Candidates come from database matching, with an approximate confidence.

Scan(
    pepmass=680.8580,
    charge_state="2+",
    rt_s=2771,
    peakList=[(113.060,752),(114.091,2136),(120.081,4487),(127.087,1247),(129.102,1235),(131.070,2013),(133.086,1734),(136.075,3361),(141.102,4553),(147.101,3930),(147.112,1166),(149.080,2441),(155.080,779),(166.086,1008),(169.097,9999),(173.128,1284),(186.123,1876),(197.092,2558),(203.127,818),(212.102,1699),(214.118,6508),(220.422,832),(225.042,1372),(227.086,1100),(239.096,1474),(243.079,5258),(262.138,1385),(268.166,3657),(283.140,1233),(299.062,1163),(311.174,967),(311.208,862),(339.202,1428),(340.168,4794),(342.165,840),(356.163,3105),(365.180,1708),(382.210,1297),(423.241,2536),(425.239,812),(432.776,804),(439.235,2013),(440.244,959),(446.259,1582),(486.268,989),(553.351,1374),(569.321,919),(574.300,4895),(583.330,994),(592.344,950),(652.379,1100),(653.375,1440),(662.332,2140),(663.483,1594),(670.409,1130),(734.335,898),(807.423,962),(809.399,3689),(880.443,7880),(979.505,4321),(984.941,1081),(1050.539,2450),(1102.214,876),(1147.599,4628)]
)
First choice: VNPAVAFSEALDK
ID confidence: 99%
Also possible: none found
Modified residues: none | Elemental formula: C61H97N15O20 | Theoretical neutral mass: 1359.7034 Da | Bonds covered: 9 of 12
Assigned peaks: 147.112 y1, 262.138 y2, 446.259 y4, 662.332 y6, 809.399 y7, 880.443 y8, 979.505 y9, 1050.539 y10, 1147.599 y11, 574.300 y11²⁺, 214.118 b2, 311.174 b3, 382.210 b4, 129.102 y1-H2O, 197.092 b2-NH3, 365.180 b4-NH3, 186.123 a2, 268.166 PAV internal, 283.140 NPA internal, 339.202 PAVA internal, 486.268 PAVAF internal, 120.081 F immonium

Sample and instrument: Digest: trypsin. MS instrument: Q Exactive HF | fragmentation: HCD.